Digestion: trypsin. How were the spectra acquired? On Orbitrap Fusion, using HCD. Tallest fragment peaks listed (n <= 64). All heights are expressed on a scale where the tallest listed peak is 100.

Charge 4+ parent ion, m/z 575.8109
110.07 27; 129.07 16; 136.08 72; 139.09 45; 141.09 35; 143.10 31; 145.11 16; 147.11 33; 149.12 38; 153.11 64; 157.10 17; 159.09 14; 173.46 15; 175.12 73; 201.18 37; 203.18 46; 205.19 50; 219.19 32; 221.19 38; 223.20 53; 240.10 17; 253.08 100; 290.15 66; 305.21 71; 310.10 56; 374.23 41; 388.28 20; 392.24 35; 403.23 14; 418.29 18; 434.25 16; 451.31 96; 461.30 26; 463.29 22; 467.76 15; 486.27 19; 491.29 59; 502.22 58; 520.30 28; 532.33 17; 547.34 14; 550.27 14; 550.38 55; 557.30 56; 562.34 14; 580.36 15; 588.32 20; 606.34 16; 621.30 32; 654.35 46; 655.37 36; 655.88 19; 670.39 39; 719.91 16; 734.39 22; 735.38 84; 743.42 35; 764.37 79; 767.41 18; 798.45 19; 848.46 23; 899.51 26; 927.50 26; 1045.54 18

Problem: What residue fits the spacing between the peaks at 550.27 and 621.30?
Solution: The residue mass of alanine (A) is 71.04, which matches the gap of 71.03.

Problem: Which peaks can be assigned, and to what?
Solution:
* 175.12 = y1+
* 392.24 = b1+
* 403.23 = y3+
* 486.27 = y4-CH4SO+
* 520.30 = b2+
* 550.27 = y4+
* 557.30 = y5-CH4SO+
* 621.30 = y5+
* 655.37 = b6++
* 670.39 = y6-CH4SO+
* 719.91 = b7++
* 734.39 = y6+
* 764.37 = b4+
* 767.41 = precursor+++

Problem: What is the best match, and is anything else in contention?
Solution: (itraq8)-SQEDLK(itraq8)EQLAM(ox)VER - high

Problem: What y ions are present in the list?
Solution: y1, y3, y4, y5 and y6.